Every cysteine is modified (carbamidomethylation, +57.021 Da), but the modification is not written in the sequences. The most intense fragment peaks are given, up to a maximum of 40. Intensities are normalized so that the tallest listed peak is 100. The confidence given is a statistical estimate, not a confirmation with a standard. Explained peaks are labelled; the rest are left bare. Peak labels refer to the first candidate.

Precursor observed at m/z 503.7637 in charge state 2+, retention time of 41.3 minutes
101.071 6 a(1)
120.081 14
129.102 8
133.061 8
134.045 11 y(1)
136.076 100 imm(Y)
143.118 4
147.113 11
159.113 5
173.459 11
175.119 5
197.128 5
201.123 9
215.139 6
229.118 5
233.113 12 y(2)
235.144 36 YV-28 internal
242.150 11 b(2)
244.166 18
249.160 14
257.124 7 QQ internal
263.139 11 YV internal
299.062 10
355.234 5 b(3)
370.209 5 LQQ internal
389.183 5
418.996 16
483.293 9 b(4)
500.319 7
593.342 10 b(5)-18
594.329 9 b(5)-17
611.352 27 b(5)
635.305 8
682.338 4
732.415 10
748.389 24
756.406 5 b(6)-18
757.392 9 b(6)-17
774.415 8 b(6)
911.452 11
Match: QILQQYVD, high
Modifications: none
Elemental formula: C45H71N11O15
Error: -0.3 ppm
Bond coverage: 6 of 7
Observed mass: 1005.513 Da

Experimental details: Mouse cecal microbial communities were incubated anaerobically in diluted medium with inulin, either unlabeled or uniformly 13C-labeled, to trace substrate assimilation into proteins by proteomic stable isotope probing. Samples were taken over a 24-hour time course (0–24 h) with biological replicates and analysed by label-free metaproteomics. Protein digestion was performed with trypsin. Instrument: Orbitrap Fusion (fragmentation by HCD).